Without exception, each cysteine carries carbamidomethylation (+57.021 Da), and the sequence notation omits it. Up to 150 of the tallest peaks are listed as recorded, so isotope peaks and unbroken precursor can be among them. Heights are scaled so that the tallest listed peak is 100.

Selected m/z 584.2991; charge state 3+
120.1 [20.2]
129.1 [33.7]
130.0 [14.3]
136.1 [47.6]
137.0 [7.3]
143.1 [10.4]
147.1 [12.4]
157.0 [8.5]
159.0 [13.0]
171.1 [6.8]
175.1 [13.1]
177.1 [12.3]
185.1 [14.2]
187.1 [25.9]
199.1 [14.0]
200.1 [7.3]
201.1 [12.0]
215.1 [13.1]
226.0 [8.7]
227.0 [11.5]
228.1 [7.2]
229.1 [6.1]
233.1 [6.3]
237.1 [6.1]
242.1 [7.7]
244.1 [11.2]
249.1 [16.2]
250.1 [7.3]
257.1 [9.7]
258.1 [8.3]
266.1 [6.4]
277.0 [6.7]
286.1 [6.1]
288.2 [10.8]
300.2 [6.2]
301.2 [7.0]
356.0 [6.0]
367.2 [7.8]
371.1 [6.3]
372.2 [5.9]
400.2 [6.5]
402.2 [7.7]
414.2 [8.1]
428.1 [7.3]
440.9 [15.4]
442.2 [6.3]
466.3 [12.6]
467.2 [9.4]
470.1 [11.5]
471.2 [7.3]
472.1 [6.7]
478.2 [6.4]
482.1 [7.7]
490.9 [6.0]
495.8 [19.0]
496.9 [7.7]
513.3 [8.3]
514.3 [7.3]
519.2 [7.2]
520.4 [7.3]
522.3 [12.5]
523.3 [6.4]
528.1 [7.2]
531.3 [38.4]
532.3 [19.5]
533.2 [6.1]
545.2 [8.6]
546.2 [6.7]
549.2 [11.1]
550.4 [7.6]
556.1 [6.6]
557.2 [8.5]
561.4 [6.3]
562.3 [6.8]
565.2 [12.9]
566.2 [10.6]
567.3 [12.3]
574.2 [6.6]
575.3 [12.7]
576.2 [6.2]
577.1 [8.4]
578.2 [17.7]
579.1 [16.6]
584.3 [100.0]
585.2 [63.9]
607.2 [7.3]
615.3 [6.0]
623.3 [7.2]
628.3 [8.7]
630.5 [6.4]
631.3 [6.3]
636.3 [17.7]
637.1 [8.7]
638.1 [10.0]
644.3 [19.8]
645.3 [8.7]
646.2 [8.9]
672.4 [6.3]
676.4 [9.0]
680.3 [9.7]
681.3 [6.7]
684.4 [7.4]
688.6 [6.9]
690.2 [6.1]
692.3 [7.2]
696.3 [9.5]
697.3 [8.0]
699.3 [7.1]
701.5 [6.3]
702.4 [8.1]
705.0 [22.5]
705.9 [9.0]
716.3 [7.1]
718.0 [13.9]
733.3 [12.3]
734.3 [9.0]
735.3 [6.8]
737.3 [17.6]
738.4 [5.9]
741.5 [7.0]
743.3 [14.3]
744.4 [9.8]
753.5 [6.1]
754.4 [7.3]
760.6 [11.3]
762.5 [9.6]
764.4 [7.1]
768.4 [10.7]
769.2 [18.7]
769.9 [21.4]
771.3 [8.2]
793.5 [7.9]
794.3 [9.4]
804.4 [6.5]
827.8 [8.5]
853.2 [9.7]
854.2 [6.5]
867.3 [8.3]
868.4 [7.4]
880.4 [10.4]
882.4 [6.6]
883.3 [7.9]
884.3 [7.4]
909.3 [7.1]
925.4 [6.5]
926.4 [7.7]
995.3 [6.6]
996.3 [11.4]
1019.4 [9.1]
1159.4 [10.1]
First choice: QSTYDLYHVIPSATR
Posterior probability: 0.99
Precursor mass error: +3.9 ppm; Intensity explained: 15%; Bonds covered: 9 of 14; Measured neutral mass: 1749.875 Da; Residues the ladder does not order: Q1-S2, D5-L6, P11-T14
Assignments: 136.1: imm(Y); 175.1: y1+; 440.9: y8++; 495.8: b8-H2O++; 513.3: y5-H2O+ or y9-H2O++; 522.3: y9++; 531.3: y5+; 636.3: y11++; 644.3: y6+; 645.3: y6+ 13C; 718.0: y12++; 743.3: y7+; 768.4: y13++; 880.4: y8+

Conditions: Organism(s): Exaiptasia diaphana. The sample: material: host tissue fraction (symbionts removed). Digest: trypsin. The measurements used Orbitrap Fusion Lumos as the mass spectrometer and HCD for fragmentation. Fragment tolerance: 0.5 m/z.